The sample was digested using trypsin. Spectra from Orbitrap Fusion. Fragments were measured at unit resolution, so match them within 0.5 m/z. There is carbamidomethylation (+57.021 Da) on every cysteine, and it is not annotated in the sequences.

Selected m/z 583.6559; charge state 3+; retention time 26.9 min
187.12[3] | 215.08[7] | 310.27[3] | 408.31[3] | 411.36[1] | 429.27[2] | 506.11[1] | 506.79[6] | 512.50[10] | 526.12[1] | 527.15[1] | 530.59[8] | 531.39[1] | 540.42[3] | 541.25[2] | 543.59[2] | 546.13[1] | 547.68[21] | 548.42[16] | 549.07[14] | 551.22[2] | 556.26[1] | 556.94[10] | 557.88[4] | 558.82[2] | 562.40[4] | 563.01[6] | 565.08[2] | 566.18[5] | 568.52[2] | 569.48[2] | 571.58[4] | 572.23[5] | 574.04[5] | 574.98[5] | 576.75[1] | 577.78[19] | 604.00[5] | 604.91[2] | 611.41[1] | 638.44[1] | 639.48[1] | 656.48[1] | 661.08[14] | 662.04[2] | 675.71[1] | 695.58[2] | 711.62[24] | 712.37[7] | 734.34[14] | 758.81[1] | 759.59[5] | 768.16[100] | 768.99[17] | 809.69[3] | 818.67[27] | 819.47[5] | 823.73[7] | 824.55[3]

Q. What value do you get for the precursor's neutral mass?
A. M = (m/z − 1.00728) × 3 = 1747.946 Da.

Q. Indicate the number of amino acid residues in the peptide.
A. The peptide is 15 residues long.

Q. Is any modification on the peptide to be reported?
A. No.

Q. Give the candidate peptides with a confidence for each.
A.
* ITLTNIYDSTQKPVR: 99%

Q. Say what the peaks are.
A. {"a2": 187.12, "b2": 215.08, "b3-18": 310.27, "y7^2": 408.31, "b4": 429.27, "y13^3": 512.50, "y9^2": 547.68, "precursor-18^3": 577.78, "y10^2": 604.00, "y11^2": 661.08, "y12^2": 711.62, "y13^2": 768.16, "y14^2": 818.67}

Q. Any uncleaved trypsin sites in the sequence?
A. Missed sites: 0.

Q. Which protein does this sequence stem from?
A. Stage 0 sporulation protein A homolog (PTZ04_02445, A0ABT5UJN0), residues 800 to 814 (other genes whose proteins hold it: 1).